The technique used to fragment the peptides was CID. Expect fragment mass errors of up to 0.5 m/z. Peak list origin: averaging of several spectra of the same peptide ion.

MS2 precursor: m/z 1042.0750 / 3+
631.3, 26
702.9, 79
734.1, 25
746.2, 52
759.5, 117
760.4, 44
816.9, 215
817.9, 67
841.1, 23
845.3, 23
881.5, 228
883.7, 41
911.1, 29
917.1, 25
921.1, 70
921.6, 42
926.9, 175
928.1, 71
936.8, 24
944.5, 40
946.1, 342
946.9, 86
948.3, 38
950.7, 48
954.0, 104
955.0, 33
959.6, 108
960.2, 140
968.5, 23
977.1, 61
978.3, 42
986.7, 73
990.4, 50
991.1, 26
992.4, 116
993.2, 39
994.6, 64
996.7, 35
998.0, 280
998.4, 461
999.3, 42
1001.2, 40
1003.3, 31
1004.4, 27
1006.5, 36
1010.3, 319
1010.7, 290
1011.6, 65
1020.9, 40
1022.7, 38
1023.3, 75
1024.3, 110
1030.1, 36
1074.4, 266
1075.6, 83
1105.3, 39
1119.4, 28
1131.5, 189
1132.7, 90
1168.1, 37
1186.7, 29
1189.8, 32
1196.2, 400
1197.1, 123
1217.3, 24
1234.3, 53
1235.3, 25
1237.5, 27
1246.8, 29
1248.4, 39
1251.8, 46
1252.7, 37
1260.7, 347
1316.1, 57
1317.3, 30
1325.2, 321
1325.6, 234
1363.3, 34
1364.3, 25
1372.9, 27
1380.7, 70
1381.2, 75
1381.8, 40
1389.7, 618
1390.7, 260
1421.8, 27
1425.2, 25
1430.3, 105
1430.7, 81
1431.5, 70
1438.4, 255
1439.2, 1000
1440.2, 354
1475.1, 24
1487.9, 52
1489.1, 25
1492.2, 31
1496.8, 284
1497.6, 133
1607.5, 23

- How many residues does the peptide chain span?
  25 residues.

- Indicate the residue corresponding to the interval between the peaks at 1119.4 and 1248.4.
  Peak-to-peak difference 129.0; matches glutamate (E), residue mass 129.0.

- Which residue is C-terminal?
  Asparagine, i.e. N.

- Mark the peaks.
  y9 at 1105.3, y13 at 1607.5, b5 at 631.3, b6 at 746.2, b8 at 990.4, b9 at 1119.4, b10 at 1248.4, b12^2 at 759.5, b13^2 at 816.9, b14^2 at 881.5, b15^2 at 946.1, b16^2 at 1010.3, b17^2 at 1074.4, b18^2 at 1131.5, b19^2 at 1196.2, b20^2 at 1260.7, b21^2 at 1325.2, b22^2 at 1389.7, b22^3 at 926.9, b23^2 at 1439.2, b24^2 at 1496.8, b24^3 at 998.4, b23-H2O^2 at 1430.3, y8-NH3 or b23^3 at 960.2

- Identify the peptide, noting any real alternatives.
  * SREEEDEDEERLDEEEQNEEEEVDN (almost certain)

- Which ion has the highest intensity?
  The peak at m/z 1439.2 comes from b23^2, that is, the first 23 residues (SREEEDEDEERLDEEEQNEEEEV), charge 2+.

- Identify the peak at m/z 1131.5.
  The ion b18^2 accounts for m/z 1131.5: the first 18 residues (SREEEDEDEERLDEEEQN), charge 2+.